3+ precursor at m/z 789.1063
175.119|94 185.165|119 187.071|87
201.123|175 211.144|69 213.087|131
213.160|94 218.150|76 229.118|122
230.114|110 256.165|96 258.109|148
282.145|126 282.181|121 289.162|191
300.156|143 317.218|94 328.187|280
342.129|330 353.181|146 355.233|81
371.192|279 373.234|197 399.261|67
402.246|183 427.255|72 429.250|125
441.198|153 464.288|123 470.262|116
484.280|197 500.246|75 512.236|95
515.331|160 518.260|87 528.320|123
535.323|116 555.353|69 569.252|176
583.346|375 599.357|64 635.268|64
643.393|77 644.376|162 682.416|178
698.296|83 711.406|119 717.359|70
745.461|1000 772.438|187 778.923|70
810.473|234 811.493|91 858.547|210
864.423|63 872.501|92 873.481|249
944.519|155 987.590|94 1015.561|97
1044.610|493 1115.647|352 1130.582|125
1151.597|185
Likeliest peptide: VLDVGVVGAPDEVAGELPLAFVAK
Match confidence: 0.99
Other possibilities: none
Mods: none
Formula: C109H177N25O33
Explained intensity: 70%
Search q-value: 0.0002
Protein match: Firefly luciferase (PSYICH_LOCUS4076, A0A9P0CQJ3)
Protein's organism: Psylliodes chrysocephalus
Observed mass: 2364.297 Da
Residues whose order the peaks leave open: V1-L2, G8-A9, P10-E12, P18-L19, A23-K24
Annotated peaks: 185.17 is a2+ | 187.07 is internal-GE | 201.12 is y2-NH3+ | 211.14 is internal-LP | 213.09 is internal-PD | 213.16 is b2+ | 218.15 is y2+ | 229.12 is internal-LD | 256.17 is internal-VGV | 258.11 is internal-AGE | 282.15 is internal-EVA-H2O | 282.18 is internal-PLA | 300.16 is internal-EVA | 317.22 is y3+ | 328.19 is b3+ | 342.13 is internal-PDE | 355.23 is internal-VGVV | 371.19 is internal-DVGV | 373.23 is y7++ | 399.26 is a4+ | 427.26 is b4+ | 429.25 is internal-PLAF | 441.20 is internal-PDEV | 464.29 is y4+ | 484.28 is b5+ | 512.24 is internal-PDEVA | 528.32 is internal-PLAFV | 535.32 is y5+ | 555.35 is a6+ | 583.35 is b6+ | 599.36 is internal-PLAFVA | 682.42 is b7+ | 745.46 is y7+ | 810.47 is b9+ | 858.55 is y8+ | 987.59 is y9+ | 1044.61 is y10+ | 1115.65 is y11+ | 1151.60 is b12+

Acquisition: Source species: Psylliodes chrysocephalus. Sample conditions: material: whole body, adult females (pool of 4). Proteins were subjected to digestion with trypsin. Which instrument and fragmentation? Q Exactive and HCD.